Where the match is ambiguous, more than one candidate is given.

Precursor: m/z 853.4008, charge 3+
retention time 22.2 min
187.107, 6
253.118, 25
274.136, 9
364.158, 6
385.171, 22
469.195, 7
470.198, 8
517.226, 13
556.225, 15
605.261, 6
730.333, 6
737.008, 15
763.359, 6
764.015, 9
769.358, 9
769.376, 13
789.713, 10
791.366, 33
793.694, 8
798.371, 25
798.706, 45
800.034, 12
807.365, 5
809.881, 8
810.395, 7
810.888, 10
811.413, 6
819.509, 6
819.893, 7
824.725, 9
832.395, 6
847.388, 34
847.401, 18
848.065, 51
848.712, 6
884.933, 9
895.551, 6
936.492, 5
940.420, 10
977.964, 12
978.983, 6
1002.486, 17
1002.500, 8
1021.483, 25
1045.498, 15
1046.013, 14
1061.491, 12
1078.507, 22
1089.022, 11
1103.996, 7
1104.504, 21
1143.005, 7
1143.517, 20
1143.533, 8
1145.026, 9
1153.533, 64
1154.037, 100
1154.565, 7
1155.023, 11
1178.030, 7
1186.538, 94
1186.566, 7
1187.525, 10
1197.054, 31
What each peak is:
253.12  y2+ +SF
469.20  y4+ +SE
556.23  y5+ +S
940.42  y9+
884.93  y16++
977.96  y17++ +W
1021.48  y18++ +S
1078.51  y19++ +N
1186.54  y21++ +SE
791.37  y21+++
187.11  b2+ +SV
274.14  b3+ +S
517.23  b5+ +EN
809.88  b14++
1045.50  b19++
1089.02  b20++ +S
1153.53  b21++ +E
1197.05  b22++ +S
832.40  y15-H2O++
1178.03  y21-NH3++
385.17  b4-H2O+
1145.03  b21-NH3++
847.40  p-H2O+++
1154.04  b21++ 13C
Possible peptides:
1. SVSENSWSNFKSKHPSSISSESF (prob. 0.99)
Chemical formula: C111H164N30O40
Explained intensity: 54%
Source protein: Seminal vesicle secretory protein 5 (Svs5, P30933)
Location: 57-79
Observed mass: 2557.181 Da
Order taken from the database: S1-V2, S8-H14, P15-I18

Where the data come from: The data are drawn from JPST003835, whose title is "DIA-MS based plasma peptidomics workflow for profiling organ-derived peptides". The analysed material came from Mus musculus. Conditions of this sample: material: muscle; extract: endogenous peptide extract. No digest: the peptides were measured without adding a protease. MS instrument: timsTOF HT.